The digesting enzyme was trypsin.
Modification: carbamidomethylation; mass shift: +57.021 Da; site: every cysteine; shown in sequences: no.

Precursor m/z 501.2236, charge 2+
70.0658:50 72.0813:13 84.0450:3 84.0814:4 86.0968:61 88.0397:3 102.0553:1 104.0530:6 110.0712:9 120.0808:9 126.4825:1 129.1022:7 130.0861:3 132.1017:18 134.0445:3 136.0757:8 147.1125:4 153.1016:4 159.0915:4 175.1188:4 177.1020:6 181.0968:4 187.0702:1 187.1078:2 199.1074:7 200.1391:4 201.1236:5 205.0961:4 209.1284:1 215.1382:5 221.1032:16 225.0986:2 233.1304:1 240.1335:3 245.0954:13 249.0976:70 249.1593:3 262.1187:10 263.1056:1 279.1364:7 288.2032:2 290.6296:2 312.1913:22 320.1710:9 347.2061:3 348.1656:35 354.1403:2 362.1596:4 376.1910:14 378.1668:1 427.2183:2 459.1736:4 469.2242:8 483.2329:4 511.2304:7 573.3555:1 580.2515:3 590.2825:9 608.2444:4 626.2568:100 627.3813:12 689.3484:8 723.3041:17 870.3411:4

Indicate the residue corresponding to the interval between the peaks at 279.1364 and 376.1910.
Gap of 97.0546 observed, consistent with residue mass 97.0528 for proline (P).

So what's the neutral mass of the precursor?
Subtract 1.00728 from the m/z and multiply the result by 2: 1000.433 Da.

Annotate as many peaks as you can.
ion	m/z
Imm-P	70.0658
Imm-V	72.0813
a1	84.0450
Imm-L/I	86.0968
Imm-D	88.0397
Imm-M	104.0530
Imm-H	110.0712
y1	132.1017
Imm-Y	136.0757
y2-CH4SO	215.1382
a2	221.1032
internal-PM[Oxidation]	245.0954
b2	249.0976
y2	279.1364
y3-CH4SO	312.1913
a3	320.1710
b3	348.1656
b6 2+	362.1596
y3	376.1910
internal-VYD	378.1668
y4-CH4SO	427.2183
p-CH4SO 2+	469.2242
a4	483.2329
b4	511.2304
y5-CH4SO	590.2825
b5-H2O	608.2444
b5	626.2568
y6-CH4SO	689.3484
b6	723.3041
b7	870.3411

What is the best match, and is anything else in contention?
[Gln->pyro-Glu]-QHVYDPM[Oxidation]L
Confidence: very high

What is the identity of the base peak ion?
The peak at m/z 626.2568 is assigned to b5, which represents the first 5 residues (QHVYD), charge 1+.

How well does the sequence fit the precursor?
Error in ppm: +0.2 (calculated m/z 501.2235).

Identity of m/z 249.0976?
m/z 249.0976: b2, the first 2 residues (QH), charge 1+.